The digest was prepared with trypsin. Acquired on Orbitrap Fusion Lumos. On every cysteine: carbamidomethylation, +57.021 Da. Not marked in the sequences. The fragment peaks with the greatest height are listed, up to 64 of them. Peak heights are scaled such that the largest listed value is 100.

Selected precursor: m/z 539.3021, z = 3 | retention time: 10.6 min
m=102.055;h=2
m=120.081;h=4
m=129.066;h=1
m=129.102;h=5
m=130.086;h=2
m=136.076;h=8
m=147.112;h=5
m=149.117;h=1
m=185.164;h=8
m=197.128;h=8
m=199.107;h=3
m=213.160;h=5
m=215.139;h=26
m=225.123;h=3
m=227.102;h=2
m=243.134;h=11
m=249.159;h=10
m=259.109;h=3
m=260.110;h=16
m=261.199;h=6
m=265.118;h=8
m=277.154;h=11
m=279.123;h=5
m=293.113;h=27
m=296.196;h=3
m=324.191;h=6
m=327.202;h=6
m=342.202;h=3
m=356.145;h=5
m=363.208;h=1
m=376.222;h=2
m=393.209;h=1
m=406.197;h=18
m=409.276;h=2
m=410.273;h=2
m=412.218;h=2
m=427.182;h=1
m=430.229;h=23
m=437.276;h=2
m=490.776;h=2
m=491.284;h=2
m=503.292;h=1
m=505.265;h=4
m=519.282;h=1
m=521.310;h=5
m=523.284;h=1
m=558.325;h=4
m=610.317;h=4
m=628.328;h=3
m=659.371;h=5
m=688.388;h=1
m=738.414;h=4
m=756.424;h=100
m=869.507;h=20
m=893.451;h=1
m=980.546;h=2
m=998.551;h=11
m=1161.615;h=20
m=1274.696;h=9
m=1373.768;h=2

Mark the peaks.
147.112 is y1 +K; 430.229 is y4 +PGE; 558.325 is y5 +K; 659.371 is y6 +T; 756.424 is y7 +P; 869.507 is y8 +I; 998.551 is y9 +E; 1161.615 is y10 +Y; 1274.696 is y11 +L; 1373.768 is y12 +V; 243.134 is b2 +EL; 342.202 is b3 +V; 129.102 is y1-H2O; 130.086 is y1-NH3; 412.218 is y4-H2O; 738.414 is y7-H2O; 980.546 is y9-H2O; 490.776 is y9-H2O²⁺; 225.123 is b2-H2O; 324.191 is b3-H2O; 437.276 is b4-H2O; 102.055 is a1; 215.139 is a2; 185.164 is int(LV-CO); 199.107 is int(PT); 213.160 is int(LV); 249.159 is int(LY-CO); 265.118 is int(YE-CO); 277.154 is int(LY); 293.113 is int(YE); 327.202 is int(PTK); 376.222 is int(VLY); 406.197 is int(LYE); 505.265 is int(VLYE); 519.282 is int(LYEI); 610.317 is int(PTKPGE); 136.076 is Imm-Y

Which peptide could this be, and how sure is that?
ELVLYEIPTKPGEK
Confidence: near certain
Runners-up: none found